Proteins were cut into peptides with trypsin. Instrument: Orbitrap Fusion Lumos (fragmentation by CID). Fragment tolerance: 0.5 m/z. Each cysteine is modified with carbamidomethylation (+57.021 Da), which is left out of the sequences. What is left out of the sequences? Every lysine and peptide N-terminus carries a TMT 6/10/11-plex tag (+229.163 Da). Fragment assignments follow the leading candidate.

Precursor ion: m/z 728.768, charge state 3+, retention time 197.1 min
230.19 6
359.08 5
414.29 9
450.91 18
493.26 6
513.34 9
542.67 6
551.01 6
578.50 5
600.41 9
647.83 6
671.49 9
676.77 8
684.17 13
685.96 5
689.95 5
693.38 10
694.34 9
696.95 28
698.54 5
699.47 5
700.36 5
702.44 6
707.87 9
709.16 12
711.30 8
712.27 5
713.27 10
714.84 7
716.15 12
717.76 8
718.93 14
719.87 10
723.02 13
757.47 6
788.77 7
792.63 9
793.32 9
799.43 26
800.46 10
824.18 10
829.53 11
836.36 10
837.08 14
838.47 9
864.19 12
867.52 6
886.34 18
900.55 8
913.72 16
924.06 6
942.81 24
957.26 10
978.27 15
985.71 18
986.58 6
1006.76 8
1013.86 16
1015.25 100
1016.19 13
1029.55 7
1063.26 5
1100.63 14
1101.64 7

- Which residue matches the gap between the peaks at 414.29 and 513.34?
  They sit 99.05 apart, and that matches valine (V) (residue mass 99.07).

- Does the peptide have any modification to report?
  Negative.

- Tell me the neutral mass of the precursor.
  From (m/z − 1.00728) × 3 we get 2183.282 Da.

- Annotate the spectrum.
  {"359.08": "y3", "829.53": "y5", "900.55": "y6", "450.91": "y6^2", "1029.55": "y7", "1100.63": "y8", "551.01": "y8^2", "693.38": "y10^2", "757.47": "y11^2", "793.32": "y12^2", "836.36": "y13^2", "886.34": "y14^2", "942.81": "y15^2", "414.29": "b2", "513.34": "b3", "671.49": "b5", "799.43": "b6", "578.50": "b9^2", "913.72": "b13^2", "957.26": "b14^2", "600.41": "b4 or y9^2", "723.02": "p-18^3", "800.46": "b6 isotope", "1101.64": "y8 isotope"}

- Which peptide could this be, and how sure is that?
  ALVSAQWVAEALKSPR (prob. 0.99)